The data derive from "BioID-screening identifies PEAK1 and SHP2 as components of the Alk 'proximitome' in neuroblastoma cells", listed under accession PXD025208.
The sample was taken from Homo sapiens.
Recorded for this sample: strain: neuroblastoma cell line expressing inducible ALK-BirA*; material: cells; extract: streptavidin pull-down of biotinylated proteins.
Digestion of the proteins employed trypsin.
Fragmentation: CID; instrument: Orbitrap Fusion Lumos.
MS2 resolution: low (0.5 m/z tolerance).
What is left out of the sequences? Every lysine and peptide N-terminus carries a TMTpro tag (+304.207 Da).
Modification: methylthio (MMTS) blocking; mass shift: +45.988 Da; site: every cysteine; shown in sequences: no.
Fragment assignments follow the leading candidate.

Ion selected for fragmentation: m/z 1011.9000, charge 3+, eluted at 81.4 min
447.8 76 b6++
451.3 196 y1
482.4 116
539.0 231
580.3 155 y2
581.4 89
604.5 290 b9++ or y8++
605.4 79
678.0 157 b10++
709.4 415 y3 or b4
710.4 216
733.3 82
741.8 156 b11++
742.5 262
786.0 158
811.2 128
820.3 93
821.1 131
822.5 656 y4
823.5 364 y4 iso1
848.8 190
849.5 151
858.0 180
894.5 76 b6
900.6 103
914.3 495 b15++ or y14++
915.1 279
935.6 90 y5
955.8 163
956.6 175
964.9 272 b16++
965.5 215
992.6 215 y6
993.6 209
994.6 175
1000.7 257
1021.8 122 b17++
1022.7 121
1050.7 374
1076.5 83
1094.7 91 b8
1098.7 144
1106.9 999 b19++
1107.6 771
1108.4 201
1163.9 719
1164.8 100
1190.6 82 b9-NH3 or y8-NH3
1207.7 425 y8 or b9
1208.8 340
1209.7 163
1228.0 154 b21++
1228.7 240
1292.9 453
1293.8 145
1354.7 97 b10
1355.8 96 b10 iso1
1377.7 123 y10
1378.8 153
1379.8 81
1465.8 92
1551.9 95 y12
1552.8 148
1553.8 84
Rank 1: GPHLANSILFQSSGLTNGIIEEK
Assignment confidence: near certain, 99%
Formula: C123[13C]14H223N31[15N]4O41
Theoretical neutral mass: 3032.6792 Da
Precursor mass error: -0.3 ppm
Intensity explained: 42%
Bond coverage: 11 of 22
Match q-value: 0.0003
Protein: Guanine nucleotide-binding protein-like 3 (GNL3, Q9BVP2)
Protein positions: 445-467
Measured neutral mass: 3032.678 Da
Order not fixed by the main ion series: G1-N6, S7-I8, L9-F10, G14-T16, I20-E21